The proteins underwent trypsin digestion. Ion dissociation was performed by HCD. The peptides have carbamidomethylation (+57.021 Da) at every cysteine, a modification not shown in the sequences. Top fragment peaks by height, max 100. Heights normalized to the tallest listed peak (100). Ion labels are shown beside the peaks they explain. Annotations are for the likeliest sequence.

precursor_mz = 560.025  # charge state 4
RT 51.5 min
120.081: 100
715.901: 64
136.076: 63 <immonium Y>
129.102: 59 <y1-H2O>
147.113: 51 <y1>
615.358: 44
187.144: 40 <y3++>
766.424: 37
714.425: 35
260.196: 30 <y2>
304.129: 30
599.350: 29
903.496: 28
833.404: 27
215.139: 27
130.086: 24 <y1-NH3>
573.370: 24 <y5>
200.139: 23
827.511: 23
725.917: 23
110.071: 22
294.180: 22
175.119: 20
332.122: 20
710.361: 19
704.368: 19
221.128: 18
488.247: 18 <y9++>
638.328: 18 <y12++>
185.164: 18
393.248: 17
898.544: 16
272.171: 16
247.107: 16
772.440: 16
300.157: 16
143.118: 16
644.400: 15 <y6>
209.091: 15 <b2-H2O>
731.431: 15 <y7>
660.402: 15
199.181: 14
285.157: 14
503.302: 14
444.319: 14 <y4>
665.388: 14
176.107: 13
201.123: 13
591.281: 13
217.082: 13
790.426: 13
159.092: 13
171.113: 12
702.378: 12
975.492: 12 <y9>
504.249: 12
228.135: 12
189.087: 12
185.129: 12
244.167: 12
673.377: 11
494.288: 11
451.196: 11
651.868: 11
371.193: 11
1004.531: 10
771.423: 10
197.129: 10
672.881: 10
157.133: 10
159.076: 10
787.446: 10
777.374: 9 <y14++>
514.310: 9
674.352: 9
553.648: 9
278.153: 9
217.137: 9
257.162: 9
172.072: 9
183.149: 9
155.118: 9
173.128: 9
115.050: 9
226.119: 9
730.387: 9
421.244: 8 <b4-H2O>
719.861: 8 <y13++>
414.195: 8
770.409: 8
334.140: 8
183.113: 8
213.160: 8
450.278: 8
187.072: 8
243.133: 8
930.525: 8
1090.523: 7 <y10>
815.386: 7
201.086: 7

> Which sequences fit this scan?
EPIVGSTDYGKDEDSAEALLK 99%

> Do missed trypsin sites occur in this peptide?
1, C-terminal to K11.

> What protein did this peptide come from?
Spectrin alpha chain, non-erythrocytic 1 (SPTAN1, Q13813, Homo sapiens), residues 910 to 930; the same sequence is also encoded elsewhere (other genes: 1).